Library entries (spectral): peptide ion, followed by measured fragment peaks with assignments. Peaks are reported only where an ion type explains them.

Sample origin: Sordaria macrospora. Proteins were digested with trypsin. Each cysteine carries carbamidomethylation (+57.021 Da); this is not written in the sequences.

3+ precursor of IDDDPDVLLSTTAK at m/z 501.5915
  129.102 15 [y(1)-H2O]
  130.087 6 [y(1)-NH3]
  147.113 14 [y(1)]
  185.092 7 [internal-DP-CO]
  199.181 12 [internal-LL-CO]
  200.140 5 [y(2)-H2O]
  201.123 9 [a(2)]
  213.087 31 [internal-DP]
  218.150 14 [y(2)]
  227.176 7 [internal-LL]
  229.118 14 [b(2)]
  312.156 20 [internal-PDV]
  319.197 14 [y(3)]
  328.114 12 [internal-DDP]
  346.088 9 [internal-DDD]
  420.245 15 [y(4)]
  425.237 8 [internal-PDVL]
  427.181 7 [internal-DPDV]
  443.141 6 [internal-DDDP]
  459.172 38 [b(4)]
  507.277 77 [y(5)]
  602.347 9 [y(6)-H2O]
  620.362 100 [y(6)]
  671.254 38 [b(6)]
  733.448 50 [y(7)]
  770.320 46 [b(7)]
  832.511 6 [y(8)]
  883.398 10 [b(8)]
Probability: 0.99

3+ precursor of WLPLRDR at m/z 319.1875
  70.063 50 [imm. P]
  86.097 25 [imm. L/I]
  112.087 9 [imm. R-NH3]
  159.092 48 [imm. W]
  175.119 40 [y(1)]
  183.149 11 [internal-LP-CO]
  211.143 2 [internal-LP]
  272.175 26 [a(2)]
  280.170 16 [y(4)(2+)]
  290.146 7 [y(2)]
  313.511 2 [precursor-NH3(3+)]
  385.238 57 [y(6)(2+)]
  429.222 8 [y(3)-NH3]
  482.272 15 [internal-PLRD]
  542.305 15 [y(4)-NH3]
  639.354 10 [y(5)-NH3]
  656.382 100 [y(5)]
Probability: 0.99

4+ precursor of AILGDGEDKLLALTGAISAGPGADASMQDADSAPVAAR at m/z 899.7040
  317.193 15 [y(3)]
  341.145 18 [internal-PGAD]
  513.316 100 [y(5)]
  584.352 30 [y(6)]
  671.384 64 [y(7)]
  786.410 56 [y(8)]
  857.448 52 [y(9)]
  972.475 74 [y(10)]
  1012.525 31 [b(10)]
  1100.530 47 [y(11)]
  1125.623 37 [b(11)]
  1196.651 54 [b(12)]
  1231.571 32 [y(12)]
  1309.746 36 [b(13)]
  1318.605 41 [y(13)]
  1389.635 24 [y(14)]
  1410.784 17 [b(14)]
  1449.797 39 [b(15)-H2O]
  1467.800 17 [b(15)]
  1504.669 13 [y(15)]
  1520.818 11 [b(16)-H2O]
  1538.845 44 [b(16)]
  1729.778 66 [y(18)]
  1786.807 53 [y(19)]
  1857.821 10 [y(20)]
Probability: 0.99